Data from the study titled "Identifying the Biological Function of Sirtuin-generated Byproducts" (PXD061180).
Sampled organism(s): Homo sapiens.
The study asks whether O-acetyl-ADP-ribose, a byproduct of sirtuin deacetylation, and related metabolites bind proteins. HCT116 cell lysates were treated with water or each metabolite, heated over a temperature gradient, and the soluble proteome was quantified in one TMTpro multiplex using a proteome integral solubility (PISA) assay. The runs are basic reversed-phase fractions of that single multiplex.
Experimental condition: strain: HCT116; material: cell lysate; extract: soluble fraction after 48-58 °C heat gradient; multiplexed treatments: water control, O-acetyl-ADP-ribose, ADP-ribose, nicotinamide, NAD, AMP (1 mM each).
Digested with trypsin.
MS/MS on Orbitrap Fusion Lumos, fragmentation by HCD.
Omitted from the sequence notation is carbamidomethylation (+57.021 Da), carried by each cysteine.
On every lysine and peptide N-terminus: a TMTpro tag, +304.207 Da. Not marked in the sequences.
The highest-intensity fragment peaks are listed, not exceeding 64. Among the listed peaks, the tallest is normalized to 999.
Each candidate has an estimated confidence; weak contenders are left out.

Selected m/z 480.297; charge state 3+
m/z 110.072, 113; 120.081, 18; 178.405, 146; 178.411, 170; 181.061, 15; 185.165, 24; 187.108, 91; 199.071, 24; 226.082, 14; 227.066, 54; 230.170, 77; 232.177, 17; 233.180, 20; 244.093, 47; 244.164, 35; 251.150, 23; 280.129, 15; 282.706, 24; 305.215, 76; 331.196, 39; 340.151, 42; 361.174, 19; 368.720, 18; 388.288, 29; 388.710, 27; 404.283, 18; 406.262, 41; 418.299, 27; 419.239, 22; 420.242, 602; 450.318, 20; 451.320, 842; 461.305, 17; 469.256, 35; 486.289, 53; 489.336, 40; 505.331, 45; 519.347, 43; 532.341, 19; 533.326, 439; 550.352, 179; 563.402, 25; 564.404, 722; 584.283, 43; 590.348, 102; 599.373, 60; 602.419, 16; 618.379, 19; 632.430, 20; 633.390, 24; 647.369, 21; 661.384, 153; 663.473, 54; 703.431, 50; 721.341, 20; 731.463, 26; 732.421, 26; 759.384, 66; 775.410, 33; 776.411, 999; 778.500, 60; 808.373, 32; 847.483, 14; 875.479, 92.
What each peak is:
y1 +K	451.320
y2 +L	564.404
y2 2+	282.706
y3 +V	663.473
y4 +D	778.500
b1 +D	420.242
b2 +L	533.326
b3 +Q	661.384
b4 +D	776.411
b5 +V	875.479
b4-NH3	759.384
a2	505.331
a3	633.390
a5	847.483
QD internal	244.093
tag ion	305.215
Rank 1: DLQDVLK
Reliability: 50%
Other candidates: DLQDVIK (50%)
These differ only by I and L, which have the same mass.